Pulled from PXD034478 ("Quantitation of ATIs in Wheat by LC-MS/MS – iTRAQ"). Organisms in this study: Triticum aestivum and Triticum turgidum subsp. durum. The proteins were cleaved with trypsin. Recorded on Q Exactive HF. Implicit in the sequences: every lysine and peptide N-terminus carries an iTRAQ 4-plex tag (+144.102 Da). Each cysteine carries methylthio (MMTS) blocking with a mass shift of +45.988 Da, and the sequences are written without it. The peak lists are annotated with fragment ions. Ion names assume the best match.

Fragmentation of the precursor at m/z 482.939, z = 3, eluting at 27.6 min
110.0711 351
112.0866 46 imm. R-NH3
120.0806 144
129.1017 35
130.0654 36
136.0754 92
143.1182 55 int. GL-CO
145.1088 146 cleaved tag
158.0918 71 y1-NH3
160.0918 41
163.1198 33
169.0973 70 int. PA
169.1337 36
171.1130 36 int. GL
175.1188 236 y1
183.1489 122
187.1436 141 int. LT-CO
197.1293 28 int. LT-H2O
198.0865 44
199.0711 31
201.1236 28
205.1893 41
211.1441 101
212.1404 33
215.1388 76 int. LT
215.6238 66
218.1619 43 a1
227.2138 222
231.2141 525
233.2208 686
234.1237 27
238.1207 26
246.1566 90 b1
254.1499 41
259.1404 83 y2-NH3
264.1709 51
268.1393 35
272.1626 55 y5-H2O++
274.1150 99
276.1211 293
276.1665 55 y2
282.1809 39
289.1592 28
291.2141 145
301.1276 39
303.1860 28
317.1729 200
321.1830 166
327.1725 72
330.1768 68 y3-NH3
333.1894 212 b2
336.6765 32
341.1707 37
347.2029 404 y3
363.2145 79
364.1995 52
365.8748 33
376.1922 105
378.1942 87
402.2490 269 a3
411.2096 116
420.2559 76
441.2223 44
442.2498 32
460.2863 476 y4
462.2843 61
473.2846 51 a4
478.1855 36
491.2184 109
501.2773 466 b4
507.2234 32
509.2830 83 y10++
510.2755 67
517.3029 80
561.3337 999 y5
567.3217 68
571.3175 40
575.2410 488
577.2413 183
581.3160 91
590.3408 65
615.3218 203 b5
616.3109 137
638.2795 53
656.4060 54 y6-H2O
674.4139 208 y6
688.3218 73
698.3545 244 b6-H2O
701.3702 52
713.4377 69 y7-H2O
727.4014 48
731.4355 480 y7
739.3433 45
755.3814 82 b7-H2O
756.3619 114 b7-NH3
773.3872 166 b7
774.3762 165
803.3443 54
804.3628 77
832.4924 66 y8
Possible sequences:
  TSPANTGLTLATR | near certain, 99%
PTMs: only the fixed ones
Chemical formula: C58[13C]3H107N18[15N]O21
Calculated monoisotopic mass: 1445.7960 Da
Bond coverage: 12 of 12
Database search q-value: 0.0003
Probable co-eluting peptide: AFVQHYYHTFDSNR [z=4] - y2 at 289.1592, b2 at 363.2145, y3 at 376.1922, b3 at 462.2843, y4 at 491.2184, b4 at 590.3408, b5 at 727.4014